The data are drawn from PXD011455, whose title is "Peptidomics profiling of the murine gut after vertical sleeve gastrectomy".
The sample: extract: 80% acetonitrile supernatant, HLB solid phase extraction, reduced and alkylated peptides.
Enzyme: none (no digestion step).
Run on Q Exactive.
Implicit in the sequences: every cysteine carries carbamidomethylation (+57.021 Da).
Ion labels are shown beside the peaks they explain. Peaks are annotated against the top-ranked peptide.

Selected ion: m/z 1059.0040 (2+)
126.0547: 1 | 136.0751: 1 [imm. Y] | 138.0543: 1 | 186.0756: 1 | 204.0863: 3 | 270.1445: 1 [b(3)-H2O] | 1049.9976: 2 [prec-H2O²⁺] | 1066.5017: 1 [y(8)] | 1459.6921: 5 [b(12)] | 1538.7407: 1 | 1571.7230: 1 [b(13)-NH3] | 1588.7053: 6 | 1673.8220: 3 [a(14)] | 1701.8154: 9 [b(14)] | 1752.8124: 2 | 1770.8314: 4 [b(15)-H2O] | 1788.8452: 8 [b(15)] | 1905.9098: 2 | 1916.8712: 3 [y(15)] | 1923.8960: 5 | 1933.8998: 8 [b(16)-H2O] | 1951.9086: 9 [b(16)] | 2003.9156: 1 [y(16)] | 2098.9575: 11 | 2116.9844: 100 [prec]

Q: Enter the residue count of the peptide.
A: Residue count: 17.

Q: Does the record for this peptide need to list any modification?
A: Modifications to report: none.

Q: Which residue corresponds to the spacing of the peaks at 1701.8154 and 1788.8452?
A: The gap comes to 87.0298. The residue that fits is serine (S), residue mass 87.0320.

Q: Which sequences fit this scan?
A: {"LSSYQTNKERHDELSYF": "99%"}

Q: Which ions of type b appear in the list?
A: b12, b14, b15 and b16.